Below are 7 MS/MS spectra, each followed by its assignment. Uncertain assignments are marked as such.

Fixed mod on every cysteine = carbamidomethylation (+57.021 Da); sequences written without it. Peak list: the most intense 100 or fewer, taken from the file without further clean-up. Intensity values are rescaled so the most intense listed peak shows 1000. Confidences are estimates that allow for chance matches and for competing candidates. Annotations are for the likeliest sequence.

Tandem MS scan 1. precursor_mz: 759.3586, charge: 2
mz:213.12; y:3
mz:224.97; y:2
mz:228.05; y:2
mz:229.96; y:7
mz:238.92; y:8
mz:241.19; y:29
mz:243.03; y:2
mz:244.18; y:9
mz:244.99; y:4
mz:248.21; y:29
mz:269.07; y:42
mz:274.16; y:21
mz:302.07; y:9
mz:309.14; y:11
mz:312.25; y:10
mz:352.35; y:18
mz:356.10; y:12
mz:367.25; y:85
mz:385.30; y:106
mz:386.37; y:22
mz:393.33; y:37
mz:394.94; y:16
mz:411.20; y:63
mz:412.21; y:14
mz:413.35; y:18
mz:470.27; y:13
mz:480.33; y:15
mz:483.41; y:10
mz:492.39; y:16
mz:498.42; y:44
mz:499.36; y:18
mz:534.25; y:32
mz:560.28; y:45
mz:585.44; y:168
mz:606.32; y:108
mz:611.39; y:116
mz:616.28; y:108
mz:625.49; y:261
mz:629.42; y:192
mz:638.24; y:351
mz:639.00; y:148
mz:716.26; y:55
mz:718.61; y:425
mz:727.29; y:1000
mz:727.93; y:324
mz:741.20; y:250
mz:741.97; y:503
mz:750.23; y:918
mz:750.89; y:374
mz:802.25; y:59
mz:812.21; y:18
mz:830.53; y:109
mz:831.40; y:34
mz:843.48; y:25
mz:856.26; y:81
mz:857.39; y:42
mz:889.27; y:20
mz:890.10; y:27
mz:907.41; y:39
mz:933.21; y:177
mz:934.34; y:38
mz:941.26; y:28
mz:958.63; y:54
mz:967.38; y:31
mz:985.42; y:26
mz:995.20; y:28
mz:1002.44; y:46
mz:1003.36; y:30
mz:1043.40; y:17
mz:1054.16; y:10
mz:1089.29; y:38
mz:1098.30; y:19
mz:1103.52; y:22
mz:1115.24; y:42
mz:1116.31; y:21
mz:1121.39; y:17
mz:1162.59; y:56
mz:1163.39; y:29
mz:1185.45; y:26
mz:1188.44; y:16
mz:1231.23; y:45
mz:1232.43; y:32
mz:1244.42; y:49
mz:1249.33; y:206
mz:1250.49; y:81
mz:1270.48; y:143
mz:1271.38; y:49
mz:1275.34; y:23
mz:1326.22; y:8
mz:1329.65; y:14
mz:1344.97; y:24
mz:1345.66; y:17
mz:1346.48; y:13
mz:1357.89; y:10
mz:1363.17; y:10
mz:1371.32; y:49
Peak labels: {"248.21": "y2 +TK", "385.30": "y3 +H", "498.42": "y4 +I", "585.44": "y5 +S", "716.26": "y6 +M", "830.53": "y7 +N", "1162.59": "y10 +GM[Oxidation]Q", "1249.33": "y11 +S", "625.49": "y11^2", "269.07": "b2 +[Delta:H(2)C(2)]-LE", "560.28": "b5 +SGM[Oxidation]", "802.25": "b7 +QN", "933.21": "b8 +M", "1270.48": "b11 +SIH", "367.25": "y3-18", "616.28": "y11-18^2", "1002.44": "b9-18", "241.19": "a2", "750.23": "parent-18^2", "386.37": "y3+i", "499.36": "y4+i", "831.40": "y7+i", "934.34": "b8+i", "1163.39": "y10+i", "1250.49": "y11+i", "1271.38": "b11+i"}
Assignment: [Delta:H(2)C(2)]-LESGM[Oxidation]QNMSIHTK, 90%

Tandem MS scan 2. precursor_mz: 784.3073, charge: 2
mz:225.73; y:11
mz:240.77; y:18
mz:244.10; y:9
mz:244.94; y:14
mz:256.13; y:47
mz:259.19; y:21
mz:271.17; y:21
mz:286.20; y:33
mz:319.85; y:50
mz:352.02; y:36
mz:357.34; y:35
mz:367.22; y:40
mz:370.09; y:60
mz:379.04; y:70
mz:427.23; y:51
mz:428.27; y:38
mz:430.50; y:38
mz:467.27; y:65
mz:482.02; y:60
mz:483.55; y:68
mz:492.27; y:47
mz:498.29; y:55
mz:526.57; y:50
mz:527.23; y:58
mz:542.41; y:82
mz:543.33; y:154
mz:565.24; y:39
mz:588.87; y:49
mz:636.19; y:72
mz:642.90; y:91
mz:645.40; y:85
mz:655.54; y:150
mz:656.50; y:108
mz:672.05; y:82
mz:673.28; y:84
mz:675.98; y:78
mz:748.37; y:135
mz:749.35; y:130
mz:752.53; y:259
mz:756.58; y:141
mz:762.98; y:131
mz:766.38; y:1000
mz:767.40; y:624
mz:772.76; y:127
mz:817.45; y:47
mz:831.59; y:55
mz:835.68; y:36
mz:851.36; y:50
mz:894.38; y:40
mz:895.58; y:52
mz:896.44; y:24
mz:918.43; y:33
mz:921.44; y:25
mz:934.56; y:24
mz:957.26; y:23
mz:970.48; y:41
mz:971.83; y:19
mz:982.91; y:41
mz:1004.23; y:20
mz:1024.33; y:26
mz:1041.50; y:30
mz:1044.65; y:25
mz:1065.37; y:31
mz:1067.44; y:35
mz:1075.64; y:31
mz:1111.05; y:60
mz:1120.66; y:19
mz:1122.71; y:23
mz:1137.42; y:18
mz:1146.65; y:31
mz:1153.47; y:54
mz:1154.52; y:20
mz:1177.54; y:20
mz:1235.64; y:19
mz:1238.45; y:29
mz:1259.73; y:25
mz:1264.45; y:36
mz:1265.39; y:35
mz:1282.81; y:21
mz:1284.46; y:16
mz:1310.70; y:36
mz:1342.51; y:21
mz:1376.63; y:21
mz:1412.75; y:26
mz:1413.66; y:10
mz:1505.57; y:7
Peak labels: none made
Assignment: not identified

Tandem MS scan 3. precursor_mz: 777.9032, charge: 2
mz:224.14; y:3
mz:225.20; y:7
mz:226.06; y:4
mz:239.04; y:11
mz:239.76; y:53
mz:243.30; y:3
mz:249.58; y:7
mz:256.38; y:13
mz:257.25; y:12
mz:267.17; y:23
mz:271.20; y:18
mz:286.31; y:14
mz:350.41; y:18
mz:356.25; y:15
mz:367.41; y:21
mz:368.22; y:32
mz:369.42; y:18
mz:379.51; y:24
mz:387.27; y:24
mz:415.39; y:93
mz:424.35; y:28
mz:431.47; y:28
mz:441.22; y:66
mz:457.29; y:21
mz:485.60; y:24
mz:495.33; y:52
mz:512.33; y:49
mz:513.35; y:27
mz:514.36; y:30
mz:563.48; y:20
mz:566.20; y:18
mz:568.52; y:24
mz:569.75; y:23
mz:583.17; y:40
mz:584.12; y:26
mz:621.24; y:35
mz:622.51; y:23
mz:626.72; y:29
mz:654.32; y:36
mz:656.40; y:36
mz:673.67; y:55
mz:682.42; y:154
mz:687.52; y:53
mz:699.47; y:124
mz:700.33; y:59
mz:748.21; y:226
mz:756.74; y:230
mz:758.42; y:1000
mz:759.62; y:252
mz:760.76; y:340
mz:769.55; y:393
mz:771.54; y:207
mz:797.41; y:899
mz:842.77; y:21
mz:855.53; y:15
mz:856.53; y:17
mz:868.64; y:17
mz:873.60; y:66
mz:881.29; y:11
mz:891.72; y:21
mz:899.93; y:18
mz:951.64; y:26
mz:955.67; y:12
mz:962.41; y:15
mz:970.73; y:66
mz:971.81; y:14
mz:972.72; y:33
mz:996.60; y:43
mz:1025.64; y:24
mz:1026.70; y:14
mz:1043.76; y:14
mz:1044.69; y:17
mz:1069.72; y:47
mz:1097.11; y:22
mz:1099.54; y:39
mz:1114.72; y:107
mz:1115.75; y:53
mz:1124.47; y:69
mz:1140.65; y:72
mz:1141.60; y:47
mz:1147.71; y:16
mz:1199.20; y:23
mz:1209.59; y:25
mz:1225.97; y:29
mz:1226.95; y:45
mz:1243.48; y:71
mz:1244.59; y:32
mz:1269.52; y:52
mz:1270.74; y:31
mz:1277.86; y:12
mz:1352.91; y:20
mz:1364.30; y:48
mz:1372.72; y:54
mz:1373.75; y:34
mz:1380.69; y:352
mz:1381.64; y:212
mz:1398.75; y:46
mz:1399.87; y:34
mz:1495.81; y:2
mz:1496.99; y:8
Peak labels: {"687.52": "y5", "758.42": "y6 +A", "873.60": "y7 +D", "1114.72": "y10 +AAV", "622.51": "y11^2 +E", "1372.72": "y12 +E", "441.22": "b3 +[Delta:H(2)C(2)]-REE", "512.33": "b4 +A", "583.17": "b5 +A", "682.42": "b6 +V", "797.41": "b7 +D", "996.60": "b9 +AQ", "1124.47": "b10 +Q", "1380.69": "b12 +QK", "1025.64": "y9-18", "424.35": "b3-17", "495.33": "b4-17", "1026.70": "y9-18+i", "1115.75": "y10+i", "1373.75": "y12+i", "1381.64": "b12+i"}
Assignment: [Delta:H(2)C(2)]-REEAAVDAQQQKR, 85%

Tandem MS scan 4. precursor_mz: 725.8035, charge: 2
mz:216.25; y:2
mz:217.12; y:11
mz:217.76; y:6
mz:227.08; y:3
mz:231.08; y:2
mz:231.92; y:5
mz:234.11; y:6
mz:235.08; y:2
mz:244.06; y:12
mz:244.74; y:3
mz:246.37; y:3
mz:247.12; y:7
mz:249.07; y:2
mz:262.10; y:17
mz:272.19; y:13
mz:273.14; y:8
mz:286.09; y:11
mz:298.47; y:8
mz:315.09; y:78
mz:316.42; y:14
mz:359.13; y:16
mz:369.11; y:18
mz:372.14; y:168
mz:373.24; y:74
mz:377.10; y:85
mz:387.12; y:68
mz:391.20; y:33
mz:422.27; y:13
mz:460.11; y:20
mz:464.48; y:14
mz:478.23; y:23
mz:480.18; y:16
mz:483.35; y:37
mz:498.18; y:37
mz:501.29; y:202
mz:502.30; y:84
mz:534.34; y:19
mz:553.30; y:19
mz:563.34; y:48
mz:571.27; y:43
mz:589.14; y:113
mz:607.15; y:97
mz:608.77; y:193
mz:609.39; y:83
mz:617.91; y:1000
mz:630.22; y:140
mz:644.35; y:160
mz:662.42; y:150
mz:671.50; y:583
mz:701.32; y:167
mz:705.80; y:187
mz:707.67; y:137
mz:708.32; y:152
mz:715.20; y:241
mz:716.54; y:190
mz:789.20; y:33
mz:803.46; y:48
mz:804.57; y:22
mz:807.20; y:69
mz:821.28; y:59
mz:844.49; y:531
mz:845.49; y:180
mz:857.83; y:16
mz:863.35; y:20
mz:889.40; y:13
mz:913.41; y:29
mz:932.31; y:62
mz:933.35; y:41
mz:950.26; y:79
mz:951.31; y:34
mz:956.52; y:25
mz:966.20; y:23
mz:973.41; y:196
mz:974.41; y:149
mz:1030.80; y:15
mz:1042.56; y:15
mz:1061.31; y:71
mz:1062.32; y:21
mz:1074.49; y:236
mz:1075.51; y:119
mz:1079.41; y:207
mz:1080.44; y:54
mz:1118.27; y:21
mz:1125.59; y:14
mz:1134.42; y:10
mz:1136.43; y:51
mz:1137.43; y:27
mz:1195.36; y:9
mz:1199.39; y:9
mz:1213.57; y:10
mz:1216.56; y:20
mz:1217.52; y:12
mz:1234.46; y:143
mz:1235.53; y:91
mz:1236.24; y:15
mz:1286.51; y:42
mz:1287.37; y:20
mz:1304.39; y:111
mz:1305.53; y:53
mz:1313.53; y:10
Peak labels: {"315.09": "y3 +PAK", "372.14": "y4 +G", "501.29": "y5 +E", "630.22": "y6 +E", "701.32": "y7 +A", "844.49": "y8 +E[Methyl]", "973.41": "y9 +E", "1074.49": "y10 +T", "1234.46": "y11 +C", "617.91": "y11^2", "377.10": "b3 +SEC", "607.15": "b5 +TE", "821.28": "b7 +E[Methyl]A", "950.26": "b8 +E", "1079.41": "b9 +E", "1136.43": "b10 +G", "1304.39": "b12 +PA", "483.35": "y5-18", "956.52": "y9-17", "608.77": "y11-18^2", "460.11": "b4-18", "589.14": "b5-18", "932.31": "b8-18", "1061.31": "b9-18", "1118.27": "b10-18", "1286.51": "b12-18", "716.54": "parent-18^2", "502.30": "y5+i", "845.49": "y8+i", "933.35": "b8-18+i", "951.31": "b8+i", "974.41": "y9+i", "1062.32": "b9-18+i", "1075.51": "y10+i", "1080.44": "b9+i", "1137.43": "b10+i", "1235.53": "y11+i", "1287.37": "b12-18+i", "1305.53": "b12+i"}
Assignment: SECTEE[Methyl]AEEGPAK, 60%; alternatively SECTEEAE[Methyl]EGPAK, 30%
Localization is not certain.

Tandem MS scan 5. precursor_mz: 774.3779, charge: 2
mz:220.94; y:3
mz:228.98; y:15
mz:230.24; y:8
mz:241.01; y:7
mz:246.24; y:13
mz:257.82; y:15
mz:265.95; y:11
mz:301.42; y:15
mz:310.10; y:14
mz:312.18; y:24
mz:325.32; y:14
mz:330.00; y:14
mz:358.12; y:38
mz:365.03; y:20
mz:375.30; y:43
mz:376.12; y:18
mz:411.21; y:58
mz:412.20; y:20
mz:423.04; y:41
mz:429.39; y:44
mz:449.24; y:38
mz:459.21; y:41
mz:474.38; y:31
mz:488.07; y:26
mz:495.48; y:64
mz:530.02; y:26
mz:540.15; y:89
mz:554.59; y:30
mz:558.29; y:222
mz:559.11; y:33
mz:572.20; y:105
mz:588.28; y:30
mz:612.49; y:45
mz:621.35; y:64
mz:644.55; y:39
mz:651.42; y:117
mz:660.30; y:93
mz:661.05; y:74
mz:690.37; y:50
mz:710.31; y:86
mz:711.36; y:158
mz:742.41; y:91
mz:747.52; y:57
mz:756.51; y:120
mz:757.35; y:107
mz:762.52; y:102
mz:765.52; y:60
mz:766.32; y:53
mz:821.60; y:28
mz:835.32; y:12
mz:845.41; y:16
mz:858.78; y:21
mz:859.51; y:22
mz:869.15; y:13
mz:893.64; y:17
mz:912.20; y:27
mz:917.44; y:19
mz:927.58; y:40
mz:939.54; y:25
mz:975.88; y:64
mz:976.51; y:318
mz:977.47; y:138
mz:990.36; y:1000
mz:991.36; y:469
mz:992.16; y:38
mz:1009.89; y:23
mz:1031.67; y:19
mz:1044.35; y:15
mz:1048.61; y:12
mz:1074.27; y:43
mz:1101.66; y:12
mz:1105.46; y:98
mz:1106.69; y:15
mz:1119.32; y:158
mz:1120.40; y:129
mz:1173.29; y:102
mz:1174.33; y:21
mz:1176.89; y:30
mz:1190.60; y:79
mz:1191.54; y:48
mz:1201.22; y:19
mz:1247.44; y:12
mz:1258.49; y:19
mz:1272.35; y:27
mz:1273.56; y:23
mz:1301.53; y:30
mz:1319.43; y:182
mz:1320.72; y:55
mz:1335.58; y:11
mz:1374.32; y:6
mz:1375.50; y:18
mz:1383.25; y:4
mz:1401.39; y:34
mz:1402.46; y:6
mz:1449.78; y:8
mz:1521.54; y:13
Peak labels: {"375.30": "y3 +VEK", "474.38": "y4 +V", "621.35": "y5 +F", "990.36": "y8 +PEE[Methyl]", "1119.32": "y9 +E", "1190.60": "y10 +A", "1319.43": "y11 +E", "660.30": "y11^2", "558.29": "b5", "1074.27": "b9", "1173.29": "b10 +V", "1272.35": "b11 +V", "1401.39": "b12 +E", "1301.53": "y11-18", "651.42": "y11-18^2", "411.21": "b4-18", "540.15": "b5-18", "530.02": "a5", "412.20": "b4-18+i", "559.11": "b5+i", "991.36": "y8+i", "1120.40": "y9+i", "1174.33": "b10+i", "1191.54": "y10+i", "1402.46": "b12+i"}
Assignment: VEEAEPEE[Methyl]FVVEK, 75%; alternatively VEEAEPE[Methyl]EFVVEK, 15%
Localization is not certain.

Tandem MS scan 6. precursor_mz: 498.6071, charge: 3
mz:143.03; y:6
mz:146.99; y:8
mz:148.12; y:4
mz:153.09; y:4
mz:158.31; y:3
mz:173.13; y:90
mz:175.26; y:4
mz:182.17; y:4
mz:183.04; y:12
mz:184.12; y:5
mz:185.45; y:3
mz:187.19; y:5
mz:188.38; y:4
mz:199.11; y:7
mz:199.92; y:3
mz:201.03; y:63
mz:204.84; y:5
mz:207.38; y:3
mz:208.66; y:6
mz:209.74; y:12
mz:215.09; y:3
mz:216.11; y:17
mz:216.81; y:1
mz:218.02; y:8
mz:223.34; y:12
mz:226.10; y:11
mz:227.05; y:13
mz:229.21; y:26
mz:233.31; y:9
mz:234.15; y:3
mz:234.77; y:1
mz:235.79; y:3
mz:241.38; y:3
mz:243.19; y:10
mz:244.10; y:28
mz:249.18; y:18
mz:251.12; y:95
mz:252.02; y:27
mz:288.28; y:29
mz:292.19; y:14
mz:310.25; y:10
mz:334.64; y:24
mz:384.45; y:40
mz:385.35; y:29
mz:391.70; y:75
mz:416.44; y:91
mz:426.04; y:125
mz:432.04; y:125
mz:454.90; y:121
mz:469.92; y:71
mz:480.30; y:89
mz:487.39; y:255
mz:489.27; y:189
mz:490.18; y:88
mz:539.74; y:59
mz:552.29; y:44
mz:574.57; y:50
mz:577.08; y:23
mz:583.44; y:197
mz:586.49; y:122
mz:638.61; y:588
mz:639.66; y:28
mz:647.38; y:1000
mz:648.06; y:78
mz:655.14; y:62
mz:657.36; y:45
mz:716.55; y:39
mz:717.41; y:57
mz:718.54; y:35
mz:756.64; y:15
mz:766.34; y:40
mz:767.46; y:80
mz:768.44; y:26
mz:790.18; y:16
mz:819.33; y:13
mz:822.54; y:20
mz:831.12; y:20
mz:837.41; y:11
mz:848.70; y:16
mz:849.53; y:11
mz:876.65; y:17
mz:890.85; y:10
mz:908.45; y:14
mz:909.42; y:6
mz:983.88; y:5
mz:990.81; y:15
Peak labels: {"288.28": "y2 +LR", "416.44": "y3 +Q", "487.39": "y4 +A", "586.49": "y5 +V", "657.36": "y6 +A", "647.38": "y11^2", "432.04": "y11^3", "469.92": "y12^3 +L", "201.03": "b2 +SL", "454.90": "b8^2", "574.57": "y10-18^2", "638.61": "y11-18^2", "426.04": "y11-18^3", "173.13": "a2", "583.44": "y10^2 or b5-18"}
Assignment: SLQEE[Methyl]HVAVAQLR, 45%; alternatively SLQE[Methyl]EHVAVAQLR, 45%
Localization is not certain.

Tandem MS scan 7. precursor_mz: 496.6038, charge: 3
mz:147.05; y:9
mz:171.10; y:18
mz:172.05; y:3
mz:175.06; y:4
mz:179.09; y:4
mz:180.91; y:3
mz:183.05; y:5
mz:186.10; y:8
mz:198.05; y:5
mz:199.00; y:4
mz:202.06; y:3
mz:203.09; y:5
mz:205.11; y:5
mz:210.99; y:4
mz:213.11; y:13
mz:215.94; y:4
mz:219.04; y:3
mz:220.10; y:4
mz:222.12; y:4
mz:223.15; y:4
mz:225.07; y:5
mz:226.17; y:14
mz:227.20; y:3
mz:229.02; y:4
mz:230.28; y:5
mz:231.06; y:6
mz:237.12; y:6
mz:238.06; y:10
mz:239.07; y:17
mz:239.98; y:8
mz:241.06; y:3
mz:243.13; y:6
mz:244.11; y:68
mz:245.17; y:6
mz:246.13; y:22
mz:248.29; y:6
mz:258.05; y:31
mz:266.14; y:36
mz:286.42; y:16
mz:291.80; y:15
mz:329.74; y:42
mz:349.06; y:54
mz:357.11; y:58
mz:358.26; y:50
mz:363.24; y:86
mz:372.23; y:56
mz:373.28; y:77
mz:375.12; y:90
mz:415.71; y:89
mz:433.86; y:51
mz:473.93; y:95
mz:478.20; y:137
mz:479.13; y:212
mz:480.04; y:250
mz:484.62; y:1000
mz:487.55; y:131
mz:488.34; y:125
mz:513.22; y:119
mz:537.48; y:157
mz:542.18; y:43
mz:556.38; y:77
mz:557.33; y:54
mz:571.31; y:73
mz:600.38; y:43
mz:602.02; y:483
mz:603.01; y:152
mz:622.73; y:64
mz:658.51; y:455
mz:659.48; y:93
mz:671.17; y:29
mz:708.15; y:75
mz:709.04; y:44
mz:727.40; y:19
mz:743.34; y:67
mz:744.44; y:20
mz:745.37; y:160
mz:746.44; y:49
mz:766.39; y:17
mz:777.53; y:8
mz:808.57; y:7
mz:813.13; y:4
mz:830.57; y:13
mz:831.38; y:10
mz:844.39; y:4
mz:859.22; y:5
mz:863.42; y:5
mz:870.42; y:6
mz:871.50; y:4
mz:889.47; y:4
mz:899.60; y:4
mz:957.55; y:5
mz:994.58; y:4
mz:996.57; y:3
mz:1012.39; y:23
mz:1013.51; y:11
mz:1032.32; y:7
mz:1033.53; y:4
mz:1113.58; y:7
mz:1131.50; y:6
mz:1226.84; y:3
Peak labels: {"244.11": "y2 +PK", "357.11": "y3 +L", "571.31": "y5 +DV", "329.74": "y6^2 +S", "745.37": "y7 +S", "373.28": "y7^2", "537.48": "y10^2 +VSE[Methyl]", "658.51": "y12^2 +KL", "513.22": "b5", "600.38": "b6 +S", "743.34": "b7 +E[Methyl]", "372.23": "b7^2", "415.71": "b8^2 +S", "622.73": "b12^2", "671.17": "b13^2 +P", "479.13": "y9-18^2", "363.24": "b7-18^2", "744.44": "b7+i", "746.44": "y7+i"}
Assignment: DGKLVSE[Methyl]SSDVLPK, 90%

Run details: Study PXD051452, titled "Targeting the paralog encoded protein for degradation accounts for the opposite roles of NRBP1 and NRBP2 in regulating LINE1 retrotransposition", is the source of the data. In terms of species, the sample is from Homo sapiens. Proteins were digested with trypsin. MS2 resolution: low (0.5 m/z tolerance).